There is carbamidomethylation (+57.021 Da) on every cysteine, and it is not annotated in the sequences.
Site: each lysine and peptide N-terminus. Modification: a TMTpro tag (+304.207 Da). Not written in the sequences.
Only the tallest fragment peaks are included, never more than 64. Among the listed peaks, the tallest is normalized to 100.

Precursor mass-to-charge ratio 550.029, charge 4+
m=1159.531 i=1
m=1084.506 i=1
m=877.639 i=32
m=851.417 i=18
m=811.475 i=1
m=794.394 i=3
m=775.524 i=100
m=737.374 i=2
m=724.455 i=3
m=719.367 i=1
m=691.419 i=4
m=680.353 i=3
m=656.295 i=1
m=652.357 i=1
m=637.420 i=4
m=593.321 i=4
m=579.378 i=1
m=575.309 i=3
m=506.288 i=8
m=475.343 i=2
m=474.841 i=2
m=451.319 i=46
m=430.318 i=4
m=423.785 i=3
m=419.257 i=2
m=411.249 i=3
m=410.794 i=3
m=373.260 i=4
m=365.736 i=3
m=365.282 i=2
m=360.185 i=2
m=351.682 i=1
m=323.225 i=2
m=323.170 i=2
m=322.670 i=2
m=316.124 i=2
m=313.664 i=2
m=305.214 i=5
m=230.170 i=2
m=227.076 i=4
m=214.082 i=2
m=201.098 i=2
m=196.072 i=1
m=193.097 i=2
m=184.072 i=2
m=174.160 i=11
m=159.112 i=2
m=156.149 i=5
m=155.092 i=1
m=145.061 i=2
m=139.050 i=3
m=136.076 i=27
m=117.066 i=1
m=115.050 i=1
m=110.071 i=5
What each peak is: 451.32 (y1); 637.42 (y3); 724.46 (y4); 419.26 (b2); 506.29 (b3); 593.32 (b4); 680.35 (b5); 737.37 (b6); 794.39 (b7); 851.42 (b8); 575.31 (b4-H2O); 719.37 (b6-H2O); 652.36 (a5); 136.08 (immonium Y); 305.21 (intact tag)
Assignment: GGSSSGGGYGSGGGGSSSVK - 99%
Modified residues: only the fixed ones | Chemical formula: C77[13C]14H147N23[15N]4O35 | Bonds covered: 10 of 19 | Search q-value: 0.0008 | Protein: Keratin, type II cytoskeletal 2 epidermal (KRT2, P35908) | Residues: 604-623 | Organism: Homo sapiens | Stretches of unproven order: G1-G2, Y9-S16, S18-V19

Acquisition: This sample is of Rattus norvegicus origin. Antibody-directed photo-proximity biotinylation in live neurons, streptavidin enrichment, digestion, TMT labelling and fractionation; nanoLC C18 120 min gradient on Orbitrap Exploris 480 with FAIMS (-50/-57/-64 V), positive DDA, HCD. Sample details: material: primary neurons. Proteins were subjected to digestion with trypsin. Note that the instrument was Orbitrap Exploris 480. Charge deconvolution was applied to those fragments whose charge was readable.